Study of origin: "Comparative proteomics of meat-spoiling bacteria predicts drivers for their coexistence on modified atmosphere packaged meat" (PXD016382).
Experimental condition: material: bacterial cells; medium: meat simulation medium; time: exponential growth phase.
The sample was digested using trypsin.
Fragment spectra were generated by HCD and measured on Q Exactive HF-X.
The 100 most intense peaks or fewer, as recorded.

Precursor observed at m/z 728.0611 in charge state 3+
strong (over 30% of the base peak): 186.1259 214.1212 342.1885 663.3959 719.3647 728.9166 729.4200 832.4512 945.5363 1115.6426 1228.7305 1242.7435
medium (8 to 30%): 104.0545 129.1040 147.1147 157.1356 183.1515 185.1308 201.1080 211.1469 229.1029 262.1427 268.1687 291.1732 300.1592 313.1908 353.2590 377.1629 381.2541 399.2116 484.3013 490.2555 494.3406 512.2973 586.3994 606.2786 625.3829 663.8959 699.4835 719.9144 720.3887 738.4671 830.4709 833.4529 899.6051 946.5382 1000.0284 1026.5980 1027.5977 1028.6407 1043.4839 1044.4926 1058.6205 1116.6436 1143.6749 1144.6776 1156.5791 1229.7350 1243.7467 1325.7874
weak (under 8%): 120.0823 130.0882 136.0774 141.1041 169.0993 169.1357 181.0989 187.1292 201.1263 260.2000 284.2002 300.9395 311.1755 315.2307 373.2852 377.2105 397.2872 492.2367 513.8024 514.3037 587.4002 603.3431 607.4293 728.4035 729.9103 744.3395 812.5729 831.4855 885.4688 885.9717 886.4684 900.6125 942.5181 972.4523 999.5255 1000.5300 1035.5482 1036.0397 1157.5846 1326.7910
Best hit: LADIGSDHAYLPVNLLLN(+0.98)DK (0.90)
Modifications: deamidation on N18 | Molecular formula: C98H156N24O32 | Calculated mass: 2181.1317 Da | Error: +13.6 ppm | Matched intensity: 14%
Fragment ions: a2 157.1356, b3 300.1592, y2 262.1427, b2 185.1308, y1 147.1147, y9 1026.5980, y1-H2O 129.1040, y9 isotope 1027.5977, b10 1043.4839, y7 830.4709, y4 490.2555, b11 1156.5791, b10 isotope 1044.4926, y1-NH3 130.0882, b11 isotope 1157.5846, y9^2+ 513.8024, y16^2+ isotope 885.9717, y18^2+ 999.5255, y5 603.3431, y16^2+ 885.4688, y9^2+ isotope 514.3037, imm(Y) 136.0774, y16^2+ 2nd isotope 886.4684